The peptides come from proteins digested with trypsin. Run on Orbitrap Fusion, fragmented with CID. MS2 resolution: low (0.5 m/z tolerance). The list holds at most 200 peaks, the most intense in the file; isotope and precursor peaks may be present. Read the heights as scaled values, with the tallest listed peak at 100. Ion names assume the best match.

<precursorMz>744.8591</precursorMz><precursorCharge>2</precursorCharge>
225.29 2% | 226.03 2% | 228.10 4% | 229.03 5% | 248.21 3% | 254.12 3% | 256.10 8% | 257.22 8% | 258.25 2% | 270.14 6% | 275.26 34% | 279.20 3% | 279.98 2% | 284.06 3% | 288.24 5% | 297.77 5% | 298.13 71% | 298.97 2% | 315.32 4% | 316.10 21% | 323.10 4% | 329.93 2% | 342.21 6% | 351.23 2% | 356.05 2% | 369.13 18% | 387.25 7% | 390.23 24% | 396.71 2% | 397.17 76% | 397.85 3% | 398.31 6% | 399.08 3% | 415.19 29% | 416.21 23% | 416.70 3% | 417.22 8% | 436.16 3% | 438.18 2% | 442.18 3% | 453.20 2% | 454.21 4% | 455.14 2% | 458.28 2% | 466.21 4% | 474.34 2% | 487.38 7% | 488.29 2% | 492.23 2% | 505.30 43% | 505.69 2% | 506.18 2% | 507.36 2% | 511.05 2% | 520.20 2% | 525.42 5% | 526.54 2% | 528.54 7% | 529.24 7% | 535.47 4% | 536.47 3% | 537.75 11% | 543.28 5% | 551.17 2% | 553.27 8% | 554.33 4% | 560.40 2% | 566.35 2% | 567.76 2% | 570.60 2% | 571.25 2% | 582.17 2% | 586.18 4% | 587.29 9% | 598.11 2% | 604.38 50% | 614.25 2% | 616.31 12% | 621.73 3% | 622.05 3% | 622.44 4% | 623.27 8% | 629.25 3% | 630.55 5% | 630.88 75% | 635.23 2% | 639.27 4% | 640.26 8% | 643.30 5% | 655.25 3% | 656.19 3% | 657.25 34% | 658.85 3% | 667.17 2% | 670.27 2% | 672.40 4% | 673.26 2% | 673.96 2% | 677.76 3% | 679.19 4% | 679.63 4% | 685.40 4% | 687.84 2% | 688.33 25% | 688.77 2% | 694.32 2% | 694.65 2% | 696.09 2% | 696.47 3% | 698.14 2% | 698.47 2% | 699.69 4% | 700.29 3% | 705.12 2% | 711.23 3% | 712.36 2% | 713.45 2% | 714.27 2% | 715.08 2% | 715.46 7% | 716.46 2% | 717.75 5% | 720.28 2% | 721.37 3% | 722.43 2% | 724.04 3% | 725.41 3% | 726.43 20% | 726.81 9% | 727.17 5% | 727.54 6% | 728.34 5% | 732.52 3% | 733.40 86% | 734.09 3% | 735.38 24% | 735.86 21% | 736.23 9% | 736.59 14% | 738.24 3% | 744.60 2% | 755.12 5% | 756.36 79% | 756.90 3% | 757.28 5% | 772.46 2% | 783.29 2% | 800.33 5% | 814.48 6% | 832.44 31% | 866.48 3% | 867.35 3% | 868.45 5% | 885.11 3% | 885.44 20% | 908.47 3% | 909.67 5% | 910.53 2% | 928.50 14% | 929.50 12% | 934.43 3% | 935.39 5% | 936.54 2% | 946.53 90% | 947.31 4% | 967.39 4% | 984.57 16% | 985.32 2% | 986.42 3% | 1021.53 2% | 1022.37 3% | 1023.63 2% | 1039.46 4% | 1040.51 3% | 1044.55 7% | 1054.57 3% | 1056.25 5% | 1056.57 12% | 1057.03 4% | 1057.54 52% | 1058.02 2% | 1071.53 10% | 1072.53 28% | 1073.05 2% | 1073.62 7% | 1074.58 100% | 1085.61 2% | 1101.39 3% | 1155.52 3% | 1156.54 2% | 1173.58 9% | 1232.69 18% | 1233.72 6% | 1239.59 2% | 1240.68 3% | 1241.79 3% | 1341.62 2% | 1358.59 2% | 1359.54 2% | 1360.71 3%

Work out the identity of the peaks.
1074.58 (y9); 946.53 (y8); 733.40 (y6); 756.36 (b7); 397.17 (b4-H2O); 630.88 (y11++); 298.13 (b3-H2O); 1057.54 (y9-NH3); 604.38 (y5); 505.30 (y4); 275.26 (y2); 657.25 (b6); 832.44 (y7); 415.19 (b4); 688.33 (y12++); 390.23 (y3); 735.86 (precursor-H2O++); 316.10 (b3); 885.44 (b8); 984.57 (b9); 928.50 (y8-H2O); 1056.57 (y9-H2O); 537.75 (y9++); 1071.53 (a10); 1173.58 (y10); 587.29 (y5-NH3 or y10++); 257.22 (y2-H2O); 640.26 (b6-NH3); 387.25 (a4); 814.48 (y7-H2O); 229.03 (b2); 543.28 (b5); 639.27 (b6-H2O)

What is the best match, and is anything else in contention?
(ac)-ADSVQNVEVDDKK (confident)

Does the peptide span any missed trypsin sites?
1, C-terminal to K12.

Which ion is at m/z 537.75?
m/z 537.75 = y9++; the last 9 residues (QNVEVDDKK), charge 2+.

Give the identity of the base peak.
The ion y9 gives the peak at m/z 1074.58; it corresponds to the last 9 residues (QNVEVDDKK), charge 1+.

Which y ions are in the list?
y2, y3, y4, y5, y6, y7, y8, y9, y10, y11 and y12.